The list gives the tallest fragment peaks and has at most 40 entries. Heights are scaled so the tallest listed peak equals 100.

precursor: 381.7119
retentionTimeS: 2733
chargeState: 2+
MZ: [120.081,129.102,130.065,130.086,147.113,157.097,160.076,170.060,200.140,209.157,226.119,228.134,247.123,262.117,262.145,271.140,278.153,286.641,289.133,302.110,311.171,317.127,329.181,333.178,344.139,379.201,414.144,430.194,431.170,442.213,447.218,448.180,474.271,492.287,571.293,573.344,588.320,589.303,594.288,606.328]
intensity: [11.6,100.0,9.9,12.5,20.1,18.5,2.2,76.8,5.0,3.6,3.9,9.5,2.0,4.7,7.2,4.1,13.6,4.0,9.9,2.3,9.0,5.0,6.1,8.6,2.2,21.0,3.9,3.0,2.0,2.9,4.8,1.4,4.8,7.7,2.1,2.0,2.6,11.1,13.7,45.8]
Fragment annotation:
147.113,y1
278.153,y2
379.201,y3
492.287,y4
606.328,y5
157.097,b2
271.140,b3
130.086,y1-NH3
474.271,y4-H2O
588.320,y5-H2O
589.303,y5-NH3
129.102,a2
200.140,internal-NL-CO
228.134,internal-NL
311.171,internal-NLT-H2O
329.181,internal-NLT
Likeliest peptide: GVNLTMK
Confidence: 0.99
PTMs: none
Chemical formula: C32H59N9O10S
Calculated monoisotopic mass: 761.4106 Da
Precursor error: -1.7 ppm
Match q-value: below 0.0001
Source protein: Fe-S cluster assembly ATPase SufC (BSQ49_06985, A0A3Q8CXP5)
Location: 21-27
Precursor neutral mass: 761.409 Da

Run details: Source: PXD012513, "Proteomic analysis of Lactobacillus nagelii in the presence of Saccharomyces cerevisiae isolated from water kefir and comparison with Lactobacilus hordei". The sample: organism: Liquorilactobacillus hordei; strain: TMW 1.1822; material: whole culture cells; treatment: none (single culture); time: 10 hour; medium: water kefir medium. Proteolytic enzyme: trypsin. Fragmentation: HCD; instrument: Q Exactive HF.